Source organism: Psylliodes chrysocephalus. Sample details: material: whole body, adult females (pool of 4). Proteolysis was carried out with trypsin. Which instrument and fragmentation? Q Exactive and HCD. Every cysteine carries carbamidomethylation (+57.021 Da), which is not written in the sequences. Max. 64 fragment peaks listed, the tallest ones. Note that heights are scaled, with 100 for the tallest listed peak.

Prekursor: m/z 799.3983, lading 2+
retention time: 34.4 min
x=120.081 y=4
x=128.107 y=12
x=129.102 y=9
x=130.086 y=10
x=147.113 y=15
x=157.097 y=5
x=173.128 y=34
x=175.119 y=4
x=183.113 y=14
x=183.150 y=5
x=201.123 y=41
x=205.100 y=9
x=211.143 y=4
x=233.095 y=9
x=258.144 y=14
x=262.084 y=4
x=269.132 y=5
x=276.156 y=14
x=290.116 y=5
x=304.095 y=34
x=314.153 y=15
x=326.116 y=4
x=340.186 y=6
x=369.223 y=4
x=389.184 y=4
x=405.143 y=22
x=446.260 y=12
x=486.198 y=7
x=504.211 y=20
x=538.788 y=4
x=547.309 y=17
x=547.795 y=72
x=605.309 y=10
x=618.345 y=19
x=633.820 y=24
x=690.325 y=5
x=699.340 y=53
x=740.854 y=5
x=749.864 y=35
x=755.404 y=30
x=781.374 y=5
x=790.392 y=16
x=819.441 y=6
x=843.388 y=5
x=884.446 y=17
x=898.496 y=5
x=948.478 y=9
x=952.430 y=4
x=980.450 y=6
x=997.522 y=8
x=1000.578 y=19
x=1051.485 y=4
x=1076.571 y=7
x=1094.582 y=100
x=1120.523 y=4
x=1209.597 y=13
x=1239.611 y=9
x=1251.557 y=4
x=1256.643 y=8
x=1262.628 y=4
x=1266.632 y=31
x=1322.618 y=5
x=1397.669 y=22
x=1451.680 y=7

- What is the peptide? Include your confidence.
  VTMGDPLEHATGLEK
Chance of being right: 99%

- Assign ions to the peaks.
  147.113 → y1
276.156 → y2
446.260 → y4
547.309 → y5
618.345 → y6
755.404 → y7
884.446 → y8
997.522 → y9
1094.582 → y10
547.795 → y10(2+)
605.309 → y11(2+)
1266.632 → y12
633.820 → y12(2+)
1397.669 → y13
699.340 → y13(2+)
749.864 → y14(2+)
201.123 → b2
389.184 → b4
504.211 → b5
843.388 → b8
980.450 → b9
1051.485 → b10
1451.680 → b14
129.102 → y1-H2O
130.086 → y1-NH3
258.144 → y2-H2O
1076.571 → y10-H2O
538.788 → y10-H2O(2+)
740.854 → y14-H2O(2+)
183.113 → b2-H2O
314.153 → b3-H2O
486.198 → b5-H2O
173.128 → a2
790.392 → prec-H2O(2+)
183.150 → int(PL-CO)
205.100 → int(TM-CO)
211.143 → int(PL)
233.095 → int(TM)
290.116 → int(TMG)
304.095 → int(MGD)
340.186 → int(PLE)
405.143 → int(TMGD)